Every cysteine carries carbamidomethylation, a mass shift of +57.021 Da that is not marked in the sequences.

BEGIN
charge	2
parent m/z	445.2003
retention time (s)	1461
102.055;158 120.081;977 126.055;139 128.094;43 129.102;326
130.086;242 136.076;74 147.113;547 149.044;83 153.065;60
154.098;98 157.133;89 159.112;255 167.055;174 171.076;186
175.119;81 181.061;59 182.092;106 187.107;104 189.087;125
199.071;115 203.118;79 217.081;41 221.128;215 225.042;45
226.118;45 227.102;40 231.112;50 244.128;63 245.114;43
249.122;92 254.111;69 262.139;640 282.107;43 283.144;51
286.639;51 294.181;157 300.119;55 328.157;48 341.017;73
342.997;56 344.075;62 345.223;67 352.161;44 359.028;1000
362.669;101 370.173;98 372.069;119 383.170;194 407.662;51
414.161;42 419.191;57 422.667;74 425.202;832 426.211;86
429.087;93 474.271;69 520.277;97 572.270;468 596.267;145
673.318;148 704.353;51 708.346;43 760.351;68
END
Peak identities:
147.113	y1 +K
262.139	y2 +D
425.202	y3 +Y
572.270	y4 +F
286.639	y4^2
673.318	y5 +T
760.351	y6 +S
217.081	b2 +ES
129.102	y1-H2O
130.086	y1-NH3
244.128	y2-H2O
245.114	y2-NH3
328.157	y5-H2O^2
199.071	b2-H2O
300.119	b3-H2O
102.055	a1
189.087	a2
221.128	internal TF-CO
231.112	internal TF-H2O
249.122	internal TF
120.081	F immonium
136.076	Y immonium
Proposed sequence: ESTFYDK
Conf.: 0.99
Modified residues: none | Molecular formula: C40H56N8O15 | Theoretical neutral mass: 888.3865 Da | Explained intensity: 54% | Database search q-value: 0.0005 | Precursor neutral mass: 888.386 Da

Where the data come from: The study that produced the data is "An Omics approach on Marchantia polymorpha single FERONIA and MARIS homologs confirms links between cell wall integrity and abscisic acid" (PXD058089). The sample analysed here came from Marchantia polymorpha. Conditions of this sample: run type: fraction series; material: thallus with rhizoids; pooled conditions: Tak-1, Tak-2, Mpfer-1, Mpmri-1; extract: strong cation exchange fractionation; fraction: SCX fraction 5. Protein digestion was performed with trypsin. Run on Q Exactive Plus, fragmented with HCD.